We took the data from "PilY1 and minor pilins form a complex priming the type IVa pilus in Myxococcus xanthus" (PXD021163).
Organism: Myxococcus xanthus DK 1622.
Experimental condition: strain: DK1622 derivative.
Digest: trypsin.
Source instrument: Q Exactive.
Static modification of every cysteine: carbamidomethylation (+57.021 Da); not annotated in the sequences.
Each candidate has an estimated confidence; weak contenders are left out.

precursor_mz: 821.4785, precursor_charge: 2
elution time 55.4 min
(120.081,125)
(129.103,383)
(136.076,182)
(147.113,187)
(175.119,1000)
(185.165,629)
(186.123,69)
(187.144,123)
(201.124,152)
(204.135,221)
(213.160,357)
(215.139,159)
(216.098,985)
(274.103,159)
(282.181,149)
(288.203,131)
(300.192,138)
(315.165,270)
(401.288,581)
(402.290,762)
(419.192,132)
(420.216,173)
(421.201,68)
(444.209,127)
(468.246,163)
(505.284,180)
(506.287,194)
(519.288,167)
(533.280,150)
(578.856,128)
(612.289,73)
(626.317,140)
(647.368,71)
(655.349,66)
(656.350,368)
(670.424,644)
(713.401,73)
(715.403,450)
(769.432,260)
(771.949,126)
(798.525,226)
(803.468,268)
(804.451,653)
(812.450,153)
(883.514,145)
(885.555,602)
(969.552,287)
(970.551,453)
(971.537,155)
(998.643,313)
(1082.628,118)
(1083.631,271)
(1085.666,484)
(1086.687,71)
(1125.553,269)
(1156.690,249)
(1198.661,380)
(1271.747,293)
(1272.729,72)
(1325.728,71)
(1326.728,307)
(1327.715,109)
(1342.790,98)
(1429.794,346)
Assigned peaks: 175.119 (y1) | 288.203 (y2) | 670.424 (y6) | 798.525 (y7) | 885.555 (y8) | 998.643 (y9) | 1085.666 (y10) | 1156.690 (y11) | 578.856 (y11^2) | 1271.747 (y12) | 1342.790 (y13) | 1429.794 (y14) | 715.403 (y14^2) | 771.949 (y15^2) | 213.160 (b2) | 300.192 (b3) | 1325.728 (y13-NH3) | 282.181 (b3-H2O) | 468.246 (b5-H2O) | 626.317 (b7-H2O) | 185.165 (a2) | 274.103 (int. SAD)
Matches:
- VISADASISKPLTALR - 0.99
Chemical formula: C72H128N20O23
Explained intensity: 41%
Cleavages seen: 12 of 15
From protein: Beta-ketoacyl synthase family protein (MXAN_5868, Q1D018)
Location: 322-337
Order not fixed by the main ion series: P11-A14